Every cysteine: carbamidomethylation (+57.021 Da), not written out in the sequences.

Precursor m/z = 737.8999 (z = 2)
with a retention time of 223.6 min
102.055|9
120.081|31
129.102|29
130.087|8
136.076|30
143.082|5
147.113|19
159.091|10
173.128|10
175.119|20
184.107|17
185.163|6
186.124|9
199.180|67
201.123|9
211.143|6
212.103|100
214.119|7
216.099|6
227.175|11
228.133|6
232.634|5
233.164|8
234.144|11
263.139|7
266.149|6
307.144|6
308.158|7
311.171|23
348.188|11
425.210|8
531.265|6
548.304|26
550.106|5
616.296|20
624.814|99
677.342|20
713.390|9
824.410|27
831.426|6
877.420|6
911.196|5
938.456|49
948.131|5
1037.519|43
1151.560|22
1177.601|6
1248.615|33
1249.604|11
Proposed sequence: LLPNVNFESLNSK (almost certain, 99%)
Modified residues: none
Formula: C66H107N17O21
Calculated monoisotopic mass: 1473.7827 Da
Neutral mass: 1473.785 Da
Residues whose order the peaks leave open: S9-L10
Peak identities: E immonium (102.055) | F immonium (120.081) | y(1)-H2O (129.102) | y(1)-NH3 (130.087) | y(1) (147.113) | internal SL-CO (173.128) | internal PN-CO (184.107) | internal NV-CO (186.124) | a(2) (199.180) | internal SL (201.123) | internal LP (211.143) | internal PN (212.103) | internal NV (214.119) | b(2) (227.175) | internal LN (228.133) | y(2) (234.144) | internal PNV (311.171) | y(3) (348.188) | internal PNVN (425.210) | y(5) (548.304) | y(11)-NH3^2 (616.296) | y(11)^2 (624.814) | y(6) (677.342) | y(7) (824.410) | y(8) (938.456) | y(9) (1037.519) | y(10) (1151.560) | y(11) (1248.615)

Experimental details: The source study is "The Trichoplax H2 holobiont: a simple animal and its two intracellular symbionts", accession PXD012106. Taxon: Trichoplax sp. H2. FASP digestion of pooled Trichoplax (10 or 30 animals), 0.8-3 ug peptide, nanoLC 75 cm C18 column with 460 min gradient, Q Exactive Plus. Experimental condition: material: whole animals. Digestion: trypsin. Which fragmentation method? HCD.